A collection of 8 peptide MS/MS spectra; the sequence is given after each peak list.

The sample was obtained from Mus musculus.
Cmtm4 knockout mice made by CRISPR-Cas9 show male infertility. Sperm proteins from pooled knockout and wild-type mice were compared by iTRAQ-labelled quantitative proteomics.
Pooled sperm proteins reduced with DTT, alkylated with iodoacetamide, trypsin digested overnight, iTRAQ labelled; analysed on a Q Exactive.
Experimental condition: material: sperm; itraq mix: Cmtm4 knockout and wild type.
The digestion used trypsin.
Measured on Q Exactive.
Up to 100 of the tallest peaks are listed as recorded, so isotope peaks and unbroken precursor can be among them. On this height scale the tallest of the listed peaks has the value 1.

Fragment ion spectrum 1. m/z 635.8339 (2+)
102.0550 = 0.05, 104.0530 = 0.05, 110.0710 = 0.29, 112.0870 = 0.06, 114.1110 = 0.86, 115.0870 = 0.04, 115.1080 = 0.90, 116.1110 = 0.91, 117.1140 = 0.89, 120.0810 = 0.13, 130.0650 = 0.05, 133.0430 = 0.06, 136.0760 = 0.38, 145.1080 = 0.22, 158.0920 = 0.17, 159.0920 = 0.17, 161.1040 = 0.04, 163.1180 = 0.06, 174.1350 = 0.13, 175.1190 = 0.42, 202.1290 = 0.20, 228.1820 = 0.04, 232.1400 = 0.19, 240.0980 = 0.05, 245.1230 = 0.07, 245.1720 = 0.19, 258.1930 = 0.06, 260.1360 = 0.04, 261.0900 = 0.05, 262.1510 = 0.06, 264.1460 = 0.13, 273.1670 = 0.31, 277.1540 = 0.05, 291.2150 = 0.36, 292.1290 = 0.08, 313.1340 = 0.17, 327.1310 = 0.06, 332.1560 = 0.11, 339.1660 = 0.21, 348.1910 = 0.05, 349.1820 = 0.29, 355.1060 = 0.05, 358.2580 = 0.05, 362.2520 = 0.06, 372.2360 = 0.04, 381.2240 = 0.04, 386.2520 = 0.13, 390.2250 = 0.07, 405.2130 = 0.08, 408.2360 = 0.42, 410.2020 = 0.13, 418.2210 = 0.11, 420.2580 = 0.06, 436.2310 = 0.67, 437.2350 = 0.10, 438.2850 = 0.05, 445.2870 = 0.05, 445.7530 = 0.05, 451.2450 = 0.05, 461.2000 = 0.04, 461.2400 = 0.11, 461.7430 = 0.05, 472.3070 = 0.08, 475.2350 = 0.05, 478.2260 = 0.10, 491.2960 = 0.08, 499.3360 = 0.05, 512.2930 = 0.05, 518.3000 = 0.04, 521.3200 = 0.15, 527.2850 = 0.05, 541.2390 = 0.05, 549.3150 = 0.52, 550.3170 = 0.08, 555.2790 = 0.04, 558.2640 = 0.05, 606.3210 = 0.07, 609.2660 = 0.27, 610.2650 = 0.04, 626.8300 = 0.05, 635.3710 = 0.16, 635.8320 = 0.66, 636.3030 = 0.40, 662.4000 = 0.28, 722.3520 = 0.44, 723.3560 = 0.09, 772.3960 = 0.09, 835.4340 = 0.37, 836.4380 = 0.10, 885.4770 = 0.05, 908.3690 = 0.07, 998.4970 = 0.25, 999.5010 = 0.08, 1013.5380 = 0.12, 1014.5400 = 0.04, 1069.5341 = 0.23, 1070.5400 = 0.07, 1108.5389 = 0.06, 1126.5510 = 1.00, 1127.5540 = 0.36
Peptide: (itraq4)-GAYLLMESSR (confidence 99%)
Annotation:
- immonium E, 102.0550
- immonium M, 104.0530
- immonium R-NH3, 112.0870
- reporter ion, 114.1110
- reporter ion, 115.1080
- reporter ion, 116.1110
- reporter ion, 117.1140
- immonium Y, 136.0760
- cleaved tag, 145.1080
- y1-NH3, 158.0920
- a1, 174.1350
- y1, 175.1190
- b1, 202.1290
- y2-NH3, 245.1230
- a2, 245.1720
- internal ME, 261.0900
- y2, 262.1510
- b2, 273.1670
- internal YL, 277.1540
- y3-NH3, 332.1560
- internal AYL, 348.1910
- y3, 349.1820
- a3, 408.2360
- y7 2+, 418.2210
- b3, 436.2310
- b3 iso1, 437.2350
- y4-NH3, 461.2000
- y4, 478.2260
- a4, 521.3200
- b4, 549.3150
- b4 iso1, 550.3170
- y5, 609.2660
- y5 iso1, 610.2650
- precursor-H2O 2+, 626.8300
- precursor 2+, 635.8320
- b5, 662.4000
- y6, 722.3520
- y6 iso1, 723.3560
- y7, 835.4340
- y7 iso1, 836.4380
- y8, 998.4970
- y8 iso1, 999.5010
- y9, 1069.5341
- y9 iso1, 1070.5400

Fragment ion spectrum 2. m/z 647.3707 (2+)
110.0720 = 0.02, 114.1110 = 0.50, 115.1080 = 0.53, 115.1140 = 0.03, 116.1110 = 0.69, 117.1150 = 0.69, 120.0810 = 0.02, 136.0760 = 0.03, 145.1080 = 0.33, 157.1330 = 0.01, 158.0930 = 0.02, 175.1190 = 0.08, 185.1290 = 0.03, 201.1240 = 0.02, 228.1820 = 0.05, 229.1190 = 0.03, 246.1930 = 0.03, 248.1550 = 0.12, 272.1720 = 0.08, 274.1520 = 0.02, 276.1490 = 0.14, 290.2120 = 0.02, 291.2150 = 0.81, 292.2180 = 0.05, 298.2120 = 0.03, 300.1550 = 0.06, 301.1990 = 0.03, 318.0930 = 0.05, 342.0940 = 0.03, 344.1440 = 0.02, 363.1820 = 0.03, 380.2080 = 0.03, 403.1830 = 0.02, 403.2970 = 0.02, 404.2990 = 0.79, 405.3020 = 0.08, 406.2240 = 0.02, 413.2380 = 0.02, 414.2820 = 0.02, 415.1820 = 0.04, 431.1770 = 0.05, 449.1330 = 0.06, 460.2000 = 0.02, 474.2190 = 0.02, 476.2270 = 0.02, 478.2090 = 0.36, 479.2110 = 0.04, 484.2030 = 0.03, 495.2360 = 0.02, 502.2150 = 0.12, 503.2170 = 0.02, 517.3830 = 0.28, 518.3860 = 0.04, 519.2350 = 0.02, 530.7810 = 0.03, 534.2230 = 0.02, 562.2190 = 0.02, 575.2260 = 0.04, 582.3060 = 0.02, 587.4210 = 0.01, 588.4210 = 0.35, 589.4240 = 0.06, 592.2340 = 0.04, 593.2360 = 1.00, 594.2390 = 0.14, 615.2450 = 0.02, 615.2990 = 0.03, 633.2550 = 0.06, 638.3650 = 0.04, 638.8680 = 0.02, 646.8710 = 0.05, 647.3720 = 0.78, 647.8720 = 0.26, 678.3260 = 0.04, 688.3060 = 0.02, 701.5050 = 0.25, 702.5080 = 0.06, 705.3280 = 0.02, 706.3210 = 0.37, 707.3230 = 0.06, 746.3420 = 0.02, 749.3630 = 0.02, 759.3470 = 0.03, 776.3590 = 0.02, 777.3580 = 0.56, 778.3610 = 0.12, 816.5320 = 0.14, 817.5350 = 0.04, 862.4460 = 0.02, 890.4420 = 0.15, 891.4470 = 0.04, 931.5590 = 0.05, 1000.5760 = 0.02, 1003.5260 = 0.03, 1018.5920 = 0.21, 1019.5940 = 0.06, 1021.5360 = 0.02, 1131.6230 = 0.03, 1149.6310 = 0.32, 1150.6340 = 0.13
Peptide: (itraq4)-MSDDIAILK(itraq4) (confidence 99%)
Annotation:
- reporter ion, 114.1110
- reporter ion, 115.1080
- reporter ion, 115.1140
- reporter ion, 116.1110
- reporter ion, 117.1150
- cleaved tag, 145.1080
- internal IA-CO, 157.1330
- internal IA, 185.1290
- internal DI-CO, 201.1240
- internal DI, 229.1190
- a1, 248.1550
- b1, 276.1490
- y1, 291.2150
- y1 iso1, 292.2180
- internal IAI, 298.2120
- internal DIA, 300.1550
- internal SDD, 318.0930
- internal DDI, 344.1440
- b2, 363.1820
- y2, 404.2990
- y2 iso1, 405.3020
- internal DIAI, 413.2380
- internal DDIA, 415.1820
- internal SDDI, 431.1770
- b3-H2O, 460.2000
- b3, 478.2090
- b3 iso1, 479.2110
- y3, 517.3830
- y3 iso1, 518.3860
- b4-H2O, 575.2260
- y4, 588.4210
- y4 iso1, 589.4240
- b4, 593.2360
- b4 iso1, 594.2390
- precursor-H2O 2+, 638.3650
- precursor-H2O 2+ iso1, 638.8680
- precursor 2+, 647.3720
- precursor 2+ iso1, 647.8720
- a5, 678.3260
- b5-H2O, 688.3060
- y5, 701.5050
- y5 iso1, 702.5080
- b5, 706.3210
- b5 iso1, 707.3230
- a6, 749.3630
- b6-H2O, 759.3470
- b6, 777.3580
- b6 iso1, 778.3610
- y6, 816.5320
- y6 iso1, 817.5350
- a7, 862.4460
- b7, 890.4420
- b7 iso1, 891.4470
- y7, 931.5590
- y8-H2O, 1000.5760
- b8, 1003.5260
- y8, 1018.5920
- y8 iso1, 1019.5940

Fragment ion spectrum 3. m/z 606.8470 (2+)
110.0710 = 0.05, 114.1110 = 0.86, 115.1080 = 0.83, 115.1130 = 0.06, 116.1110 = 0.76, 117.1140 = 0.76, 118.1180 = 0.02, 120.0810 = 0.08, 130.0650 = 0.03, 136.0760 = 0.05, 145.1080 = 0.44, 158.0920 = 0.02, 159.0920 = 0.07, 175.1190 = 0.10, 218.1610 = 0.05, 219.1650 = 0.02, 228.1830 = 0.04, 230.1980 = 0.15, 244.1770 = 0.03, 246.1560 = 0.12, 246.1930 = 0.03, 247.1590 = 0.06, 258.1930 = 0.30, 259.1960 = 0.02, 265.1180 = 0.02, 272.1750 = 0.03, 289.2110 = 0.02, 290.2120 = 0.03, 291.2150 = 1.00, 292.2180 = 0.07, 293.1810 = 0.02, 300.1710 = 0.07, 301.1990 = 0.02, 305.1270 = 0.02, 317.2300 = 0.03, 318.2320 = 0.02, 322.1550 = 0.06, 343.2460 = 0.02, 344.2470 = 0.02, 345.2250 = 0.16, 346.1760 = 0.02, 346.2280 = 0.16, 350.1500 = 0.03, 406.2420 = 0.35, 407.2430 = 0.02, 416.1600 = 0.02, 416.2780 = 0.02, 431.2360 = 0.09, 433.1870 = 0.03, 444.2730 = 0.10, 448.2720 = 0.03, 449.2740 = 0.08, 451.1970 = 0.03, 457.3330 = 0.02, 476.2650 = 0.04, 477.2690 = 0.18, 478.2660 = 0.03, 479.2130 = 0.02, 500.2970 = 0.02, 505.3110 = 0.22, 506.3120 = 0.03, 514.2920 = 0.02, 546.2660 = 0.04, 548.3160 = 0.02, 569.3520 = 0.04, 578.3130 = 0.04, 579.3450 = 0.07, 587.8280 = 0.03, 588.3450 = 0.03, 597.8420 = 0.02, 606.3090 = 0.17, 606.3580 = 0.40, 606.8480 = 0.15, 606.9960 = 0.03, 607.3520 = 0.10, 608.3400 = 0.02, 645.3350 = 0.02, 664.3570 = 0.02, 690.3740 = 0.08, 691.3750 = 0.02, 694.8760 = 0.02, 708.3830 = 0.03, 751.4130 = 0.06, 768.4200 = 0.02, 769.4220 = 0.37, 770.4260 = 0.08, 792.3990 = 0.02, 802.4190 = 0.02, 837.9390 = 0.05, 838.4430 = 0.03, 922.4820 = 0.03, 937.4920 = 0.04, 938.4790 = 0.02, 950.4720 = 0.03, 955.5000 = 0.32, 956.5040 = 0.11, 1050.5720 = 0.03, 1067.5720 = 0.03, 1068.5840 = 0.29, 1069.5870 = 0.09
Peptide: (itraq4)-LWYTVDK(itraq4) (confidence 98%)
Annotation:
- reporter ion, 114.1110
- reporter ion, 115.1080
- reporter ion, 115.1130
- reporter ion, 116.1110
- reporter ion, 117.1140
- reporter ion iso1, 118.1180
- immonium Y, 136.0760
- cleaved tag, 145.1080
- immonium W, 159.0920
- a1, 230.1980
- b1, 258.1930
- b1 iso1, 259.1960
- internal YT, 265.1180
- y1, 291.2150
- y1 iso1, 292.2180
- internal WY-CO, 322.1550
- internal WY, 350.1500
- y2, 406.2420
- y2 iso1, 407.2430
- a2, 416.2780
- internal WYT-H2O, 433.1870
- b2, 444.2730
- internal WYT, 451.1970
- internal YTVD, 479.2130
- y3, 505.3110
- y3 iso1, 506.3120
- a3, 579.3450
- y4-H2O, 588.3450
- precursor-H2O 2+, 597.8420
- precursor 2+, 606.8480
- precursor 2+ iso1, 607.3520
- b4-H2O, 690.3740
- b4-H2O iso1, 691.3750
- b4, 708.3830
- y5-H2O, 751.4130
- y5, 769.4220
- y5 iso1, 770.4260
- b6, 922.4820
- y6-H2O, 937.4920
- y6-NH3, 938.4790
- y6, 955.5000
- y6 iso1, 956.5040

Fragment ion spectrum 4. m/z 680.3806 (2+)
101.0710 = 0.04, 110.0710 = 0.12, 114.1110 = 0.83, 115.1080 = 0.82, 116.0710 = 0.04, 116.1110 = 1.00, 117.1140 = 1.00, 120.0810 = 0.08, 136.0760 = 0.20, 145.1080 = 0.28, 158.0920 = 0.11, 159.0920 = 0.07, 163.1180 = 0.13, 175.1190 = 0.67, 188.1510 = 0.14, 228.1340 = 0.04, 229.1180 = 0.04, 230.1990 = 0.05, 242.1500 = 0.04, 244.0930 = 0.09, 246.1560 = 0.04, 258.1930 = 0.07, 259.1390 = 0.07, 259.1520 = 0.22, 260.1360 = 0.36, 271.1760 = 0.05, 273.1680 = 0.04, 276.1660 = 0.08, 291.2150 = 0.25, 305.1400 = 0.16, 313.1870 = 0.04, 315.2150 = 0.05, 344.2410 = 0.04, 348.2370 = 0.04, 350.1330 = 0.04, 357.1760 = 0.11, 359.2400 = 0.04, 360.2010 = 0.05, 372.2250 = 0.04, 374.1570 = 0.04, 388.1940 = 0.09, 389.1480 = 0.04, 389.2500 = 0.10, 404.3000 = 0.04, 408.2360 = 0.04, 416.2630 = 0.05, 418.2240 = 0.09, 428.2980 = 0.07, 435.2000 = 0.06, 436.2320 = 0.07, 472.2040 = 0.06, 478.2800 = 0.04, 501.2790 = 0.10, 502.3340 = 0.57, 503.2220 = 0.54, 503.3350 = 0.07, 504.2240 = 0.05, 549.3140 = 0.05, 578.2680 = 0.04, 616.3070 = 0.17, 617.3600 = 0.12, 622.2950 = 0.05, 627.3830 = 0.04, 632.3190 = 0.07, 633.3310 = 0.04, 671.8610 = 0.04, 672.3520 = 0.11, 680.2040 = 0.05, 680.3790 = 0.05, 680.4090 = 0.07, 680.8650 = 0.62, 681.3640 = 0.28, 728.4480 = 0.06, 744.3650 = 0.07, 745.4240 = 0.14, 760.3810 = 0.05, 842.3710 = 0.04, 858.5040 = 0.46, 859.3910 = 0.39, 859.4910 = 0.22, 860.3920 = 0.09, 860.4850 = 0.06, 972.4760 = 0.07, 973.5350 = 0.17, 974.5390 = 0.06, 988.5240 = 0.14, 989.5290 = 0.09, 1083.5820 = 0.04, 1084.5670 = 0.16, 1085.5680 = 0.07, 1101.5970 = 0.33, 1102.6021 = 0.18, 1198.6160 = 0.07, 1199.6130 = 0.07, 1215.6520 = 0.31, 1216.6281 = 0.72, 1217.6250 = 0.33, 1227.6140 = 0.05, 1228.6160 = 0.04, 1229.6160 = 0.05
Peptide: (itraq4)-NIEMQLQAIR (confidence 99%)
Annotation:
- immonium Q, 101.0710
- reporter ion, 114.1110
- reporter ion, 115.1080
- reporter ion, 116.1110
- reporter ion, 117.1140
- cleaved tag, 145.1080
- y1-NH3, 158.0920
- y1, 175.1190
- b1, 259.1520
- y2-NH3, 271.1760
- internal LQA, 313.1870
- a2, 344.2410
- y3, 359.2400
- internal EMQ, 389.1480
- b3, 501.2790
- b4, 632.3190
- precursor-NH3 2+, 671.8610
- precursor 2+, 680.3790
- y6, 728.4480
- b5, 760.3810
- y8, 988.5240
- y8 iso1, 989.5290

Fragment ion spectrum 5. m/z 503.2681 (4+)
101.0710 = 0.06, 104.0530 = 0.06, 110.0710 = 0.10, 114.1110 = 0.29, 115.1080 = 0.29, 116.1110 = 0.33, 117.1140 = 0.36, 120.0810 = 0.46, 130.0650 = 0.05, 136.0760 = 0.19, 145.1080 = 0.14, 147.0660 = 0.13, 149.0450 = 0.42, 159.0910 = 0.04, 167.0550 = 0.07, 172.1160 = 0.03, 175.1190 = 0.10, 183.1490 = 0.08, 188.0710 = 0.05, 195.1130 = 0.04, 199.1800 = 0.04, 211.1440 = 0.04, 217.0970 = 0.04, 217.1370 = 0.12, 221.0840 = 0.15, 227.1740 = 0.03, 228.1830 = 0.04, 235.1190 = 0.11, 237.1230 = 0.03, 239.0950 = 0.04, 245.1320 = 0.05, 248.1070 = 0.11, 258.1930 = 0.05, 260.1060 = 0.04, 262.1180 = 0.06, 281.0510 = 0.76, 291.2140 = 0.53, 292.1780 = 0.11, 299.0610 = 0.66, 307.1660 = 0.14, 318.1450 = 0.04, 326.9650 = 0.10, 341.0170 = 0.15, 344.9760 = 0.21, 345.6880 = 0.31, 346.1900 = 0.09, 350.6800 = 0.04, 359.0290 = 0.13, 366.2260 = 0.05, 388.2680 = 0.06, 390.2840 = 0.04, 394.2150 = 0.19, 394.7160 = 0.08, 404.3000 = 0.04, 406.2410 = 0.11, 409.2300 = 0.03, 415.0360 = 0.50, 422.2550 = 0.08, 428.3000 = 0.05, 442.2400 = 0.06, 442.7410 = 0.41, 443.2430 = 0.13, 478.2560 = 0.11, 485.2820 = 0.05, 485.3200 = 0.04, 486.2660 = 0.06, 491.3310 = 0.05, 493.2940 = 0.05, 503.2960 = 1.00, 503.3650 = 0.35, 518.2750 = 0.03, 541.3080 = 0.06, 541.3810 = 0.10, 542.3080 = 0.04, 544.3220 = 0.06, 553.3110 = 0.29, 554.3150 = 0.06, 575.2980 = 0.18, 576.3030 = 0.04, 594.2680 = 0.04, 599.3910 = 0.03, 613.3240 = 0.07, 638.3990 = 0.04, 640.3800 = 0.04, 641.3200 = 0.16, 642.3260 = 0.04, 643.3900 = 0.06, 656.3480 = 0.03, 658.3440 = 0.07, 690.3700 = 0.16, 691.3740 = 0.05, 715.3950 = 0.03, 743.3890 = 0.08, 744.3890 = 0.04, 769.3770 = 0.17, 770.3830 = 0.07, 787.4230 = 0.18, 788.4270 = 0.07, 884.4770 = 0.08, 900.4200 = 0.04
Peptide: (itraq4)-FWYQMILPPHFDK(itraq4) (confidence 99%)
Annotation:
- immonium Q, 101.0710
- immonium M, 104.0530
- immonium H, 110.0710
- reporter ion, 114.1110
- reporter ion, 115.1080
- reporter ion, 116.1110
- reporter ion, 117.1140
- immonium F, 120.0810
- immonium Y, 136.0760
- cleaved tag, 145.1080
- immonium W, 159.0910
- y2-NH3 2+, 195.1130
- y1, 291.2140
- b1, 292.1780
- y4 2+, 345.6880
- y4 2+ iso1, 346.1900
- y5 2+, 394.2150
- y5 2+ iso1, 394.7160
- y2, 406.2410
- y6 2+, 442.7410
- y6 2+ iso1, 443.2430
- b2, 478.2560
- y3, 553.3110
- y3 iso1, 554.3150
- internal PPHFD, 594.2680
- a3, 613.3240
- b3, 641.3200
- b3 iso1, 642.3260
- y4, 690.3700
- y4 iso1, 691.3740
- b4, 769.3770
- b4 iso1, 770.3830
- y5, 787.4230
- y5 iso1, 788.4270
- y6, 884.4770
- b5, 900.4200

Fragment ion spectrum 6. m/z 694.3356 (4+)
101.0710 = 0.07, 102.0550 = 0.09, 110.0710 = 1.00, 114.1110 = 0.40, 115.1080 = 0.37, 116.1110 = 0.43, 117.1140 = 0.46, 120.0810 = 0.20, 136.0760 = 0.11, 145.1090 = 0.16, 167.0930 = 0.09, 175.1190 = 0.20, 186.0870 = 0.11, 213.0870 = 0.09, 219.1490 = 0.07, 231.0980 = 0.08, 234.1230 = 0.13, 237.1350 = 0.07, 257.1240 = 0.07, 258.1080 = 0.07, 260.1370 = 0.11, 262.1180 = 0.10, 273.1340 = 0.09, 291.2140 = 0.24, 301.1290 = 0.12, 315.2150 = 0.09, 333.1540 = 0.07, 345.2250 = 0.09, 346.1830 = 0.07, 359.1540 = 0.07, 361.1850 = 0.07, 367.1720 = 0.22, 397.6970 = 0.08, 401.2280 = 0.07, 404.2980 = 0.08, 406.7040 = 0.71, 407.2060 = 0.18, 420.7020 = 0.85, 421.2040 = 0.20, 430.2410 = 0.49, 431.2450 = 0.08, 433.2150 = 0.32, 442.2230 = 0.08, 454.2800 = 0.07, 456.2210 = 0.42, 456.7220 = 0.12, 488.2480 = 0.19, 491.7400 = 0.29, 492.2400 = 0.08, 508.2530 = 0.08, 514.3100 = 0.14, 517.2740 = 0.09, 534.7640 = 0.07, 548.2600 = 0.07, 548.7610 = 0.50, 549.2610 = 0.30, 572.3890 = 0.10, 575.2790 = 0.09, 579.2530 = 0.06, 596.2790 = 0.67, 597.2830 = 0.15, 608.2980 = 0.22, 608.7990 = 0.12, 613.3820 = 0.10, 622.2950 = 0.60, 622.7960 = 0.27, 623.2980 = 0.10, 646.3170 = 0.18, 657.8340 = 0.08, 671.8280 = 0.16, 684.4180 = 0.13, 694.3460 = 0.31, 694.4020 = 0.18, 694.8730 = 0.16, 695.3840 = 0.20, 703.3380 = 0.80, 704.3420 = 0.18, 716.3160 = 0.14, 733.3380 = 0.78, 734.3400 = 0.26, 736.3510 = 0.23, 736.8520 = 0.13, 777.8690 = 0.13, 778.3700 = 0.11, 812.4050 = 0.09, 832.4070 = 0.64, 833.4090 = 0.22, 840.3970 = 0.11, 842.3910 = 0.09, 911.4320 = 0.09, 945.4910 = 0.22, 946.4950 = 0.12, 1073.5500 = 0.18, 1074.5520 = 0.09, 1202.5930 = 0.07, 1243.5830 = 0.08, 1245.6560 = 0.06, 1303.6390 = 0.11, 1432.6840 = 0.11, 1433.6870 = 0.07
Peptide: (itraq4)-GIDSEGHAANFVETEQIVHYSGNR (confidence 99%)
Annotation:
- immonium Q, 101.0710
- immonium E, 102.0550
- immonium H, 110.0710
- reporter ion, 114.1110
- reporter ion, 115.1080
- reporter ion, 116.1110
- reporter ion, 117.1140
- immonium F, 120.0810
- immonium Y, 136.0760
- cleaved tag, 145.1090
- y1, 175.1190
- internal AN, 186.0870
- internal ET-H2O, 213.0870
- internal ET, 231.0980
- internal NF-CO, 234.1230
- internal VH, 237.1350
- internal AAN, 257.1240
- internal EQ, 258.1080
- internal NF, 262.1180
- internal HY-CO, 273.1340
- internal HY, 301.1290
- b2, 315.2150
- internal ANF, 333.1540
- y3, 346.1830
- internal TEQ, 359.1540
- internal NFV, 361.1850
- y6 2+, 367.1720
- b7 2+, 420.7020
- b7 2+ iso1, 421.2040
- b3, 430.2410
- b3 iso1, 431.2450
- y4, 433.2150
- b8 2+, 456.2210
- b8 2+ iso1, 456.7220
- b9 2+, 491.7400
- b9 2+ iso1, 492.2400
- b4, 517.2740
- b10 2+, 548.7610
- b10 2+ iso1, 549.2610
- y5-NH3, 579.2530
- y5, 596.2790
- y5 iso1, 597.2830
- b11 2+, 622.2950
- b11 2+ iso1, 622.7960
- b11 2+ iso2, 623.2980
- b5, 646.3170
- b12 2+, 671.8280
- b6, 703.3380
- b6 iso1, 704.3420
- y6-NH3, 716.3160
- y6, 733.3380
- y6 iso1, 734.3400
- b13 2+, 736.3510
- b13 2+ iso1, 736.8520
- b14-H2O 2+, 777.8690
- b14-H2O 2+ iso1, 778.3700
- a7, 812.4050
- y7, 832.4070
- y7 iso1, 833.4090
- b7, 840.3970
- b15-H2O 2+, 842.3910
- b8, 911.4320
- y8, 945.4910
- y8 iso1, 946.4950
- y9, 1073.5500
- y9 iso1, 1074.5520
- y10, 1202.5930
- b11, 1243.5830
- y11, 1303.6390
- y12, 1432.6840
- y12 iso1, 1433.6870

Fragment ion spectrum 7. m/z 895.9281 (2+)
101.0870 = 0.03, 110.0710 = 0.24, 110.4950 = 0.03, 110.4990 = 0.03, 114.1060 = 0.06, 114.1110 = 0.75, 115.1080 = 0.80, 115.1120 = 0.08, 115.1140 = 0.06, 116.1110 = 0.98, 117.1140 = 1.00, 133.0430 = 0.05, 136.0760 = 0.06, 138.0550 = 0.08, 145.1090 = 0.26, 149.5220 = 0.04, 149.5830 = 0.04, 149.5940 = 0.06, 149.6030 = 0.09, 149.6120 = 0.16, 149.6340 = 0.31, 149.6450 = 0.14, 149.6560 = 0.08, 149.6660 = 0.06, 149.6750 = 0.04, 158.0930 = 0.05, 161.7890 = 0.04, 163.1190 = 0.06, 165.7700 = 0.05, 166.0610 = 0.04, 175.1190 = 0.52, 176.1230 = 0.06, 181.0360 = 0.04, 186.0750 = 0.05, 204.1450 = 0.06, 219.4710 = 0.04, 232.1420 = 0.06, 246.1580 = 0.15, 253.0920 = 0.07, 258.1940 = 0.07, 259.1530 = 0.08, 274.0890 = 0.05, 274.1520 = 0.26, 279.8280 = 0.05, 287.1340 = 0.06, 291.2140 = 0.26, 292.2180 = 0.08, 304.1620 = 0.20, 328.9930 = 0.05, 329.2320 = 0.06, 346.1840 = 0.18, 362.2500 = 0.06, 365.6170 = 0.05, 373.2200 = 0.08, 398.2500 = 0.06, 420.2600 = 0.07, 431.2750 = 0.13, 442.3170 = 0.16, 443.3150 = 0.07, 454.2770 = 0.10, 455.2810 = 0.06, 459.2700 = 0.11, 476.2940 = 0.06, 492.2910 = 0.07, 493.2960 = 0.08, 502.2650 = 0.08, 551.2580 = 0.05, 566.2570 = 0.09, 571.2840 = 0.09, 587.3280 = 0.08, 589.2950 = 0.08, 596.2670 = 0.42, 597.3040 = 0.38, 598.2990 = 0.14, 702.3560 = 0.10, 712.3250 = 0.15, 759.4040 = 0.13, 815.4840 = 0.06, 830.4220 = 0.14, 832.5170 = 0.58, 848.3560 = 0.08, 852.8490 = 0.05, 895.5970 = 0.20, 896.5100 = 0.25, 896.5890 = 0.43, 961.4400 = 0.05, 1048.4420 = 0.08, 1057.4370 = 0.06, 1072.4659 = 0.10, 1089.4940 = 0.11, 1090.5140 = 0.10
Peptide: (itraq4)-SNLQDQLHDYEER (confidence 99%)
Annotation:
- immonium H, 110.0710
- reporter ion, 114.1060
- reporter ion, 114.1110
- reporter ion, 115.1080
- reporter ion, 115.1120
- reporter ion, 115.1140
- reporter ion, 116.1110
- reporter ion, 117.1140
- immonium Y, 136.0760
- cleaved tag, 145.1090
- y1-NH3, 158.0930
- y1, 175.1190
- y1 iso1, 176.1230
- a1, 204.1450
- b1, 232.1420
- y2-NH3, 287.1340
- y2, 304.1620
- b2, 346.1840
- a3, 431.2750
- b3, 459.2700
- b4, 587.3280
- b9-H2O 2+, 589.2950
- y4, 596.2670
- b9 2+, 598.2990
- b5, 702.3560
- b6, 830.4220
- y6, 848.3560
- y7, 961.4400
- y8-NH3, 1072.4659
- y8, 1089.4940

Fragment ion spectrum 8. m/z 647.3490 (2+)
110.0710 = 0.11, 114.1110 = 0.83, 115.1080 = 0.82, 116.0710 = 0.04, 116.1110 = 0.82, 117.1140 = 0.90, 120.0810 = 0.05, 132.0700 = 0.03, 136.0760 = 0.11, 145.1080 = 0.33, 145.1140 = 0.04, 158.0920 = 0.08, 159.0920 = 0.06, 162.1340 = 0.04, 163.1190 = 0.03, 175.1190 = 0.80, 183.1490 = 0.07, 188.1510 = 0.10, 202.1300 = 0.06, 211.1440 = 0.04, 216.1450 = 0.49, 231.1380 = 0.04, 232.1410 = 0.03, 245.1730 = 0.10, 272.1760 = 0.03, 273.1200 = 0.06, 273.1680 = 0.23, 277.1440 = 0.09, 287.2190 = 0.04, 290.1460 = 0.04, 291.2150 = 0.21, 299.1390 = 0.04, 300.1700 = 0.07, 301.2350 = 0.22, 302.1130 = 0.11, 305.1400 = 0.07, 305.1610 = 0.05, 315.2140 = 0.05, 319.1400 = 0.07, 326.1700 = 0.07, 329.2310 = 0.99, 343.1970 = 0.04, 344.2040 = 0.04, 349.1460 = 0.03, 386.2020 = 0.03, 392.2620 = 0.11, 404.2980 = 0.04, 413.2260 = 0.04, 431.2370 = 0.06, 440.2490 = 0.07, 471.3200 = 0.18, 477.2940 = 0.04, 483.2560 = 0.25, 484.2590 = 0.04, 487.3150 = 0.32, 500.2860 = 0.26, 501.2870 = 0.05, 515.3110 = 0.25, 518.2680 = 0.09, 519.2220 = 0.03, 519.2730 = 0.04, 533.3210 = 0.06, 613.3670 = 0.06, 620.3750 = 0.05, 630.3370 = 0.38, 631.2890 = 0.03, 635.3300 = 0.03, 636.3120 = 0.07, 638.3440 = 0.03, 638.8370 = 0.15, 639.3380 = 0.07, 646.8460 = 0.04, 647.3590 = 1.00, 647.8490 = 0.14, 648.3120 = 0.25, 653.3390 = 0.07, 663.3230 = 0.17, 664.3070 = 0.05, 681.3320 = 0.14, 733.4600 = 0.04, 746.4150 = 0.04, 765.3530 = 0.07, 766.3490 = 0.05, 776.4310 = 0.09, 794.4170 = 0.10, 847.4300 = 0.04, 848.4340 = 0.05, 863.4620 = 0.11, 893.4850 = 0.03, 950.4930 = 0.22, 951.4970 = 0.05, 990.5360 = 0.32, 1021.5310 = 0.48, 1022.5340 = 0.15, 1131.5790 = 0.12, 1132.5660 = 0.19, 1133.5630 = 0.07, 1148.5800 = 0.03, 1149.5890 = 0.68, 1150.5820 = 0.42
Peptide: (itraq4)-QASSYIPLDR (confidence 99%)
Annotation:
- reporter ion, 114.1110
- reporter ion, 115.1080
- reporter ion, 116.1110
- reporter ion, 117.1140
- immonium Y, 136.0760
- cleaved tag, 145.1080
- y1-NH3, 158.0920
- y1, 175.1190
- a1, 245.1730
- y2-NH3, 273.1200
- b1, 273.1680
- y2, 290.1460
- internal PLD, 326.1700
- y3-NH3, 386.2020
- b3-H2O, 413.2260
- b3, 431.2370
- y4-NH3, 483.2560
- y4-NH3 iso1, 484.2590
- y4, 500.2860
- y4 iso1, 501.2870
- b4, 518.2680
- b4 iso1, 519.2730
- y5, 613.3670
- precursor-H2O 2+, 638.3440
- precursor-NH3 2+, 638.8370
- precursor-NH3 2+ iso1, 639.3380
- a5, 653.3390
- b5-H2O, 663.3230
- b5-NH3, 664.3070
- b5, 681.3320
- y6, 776.4310
- b6, 794.4170
- y7, 863.4620
- y8, 950.4930
- y8 iso1, 951.4970
- y9, 1021.5310
- y9 iso1, 1022.5340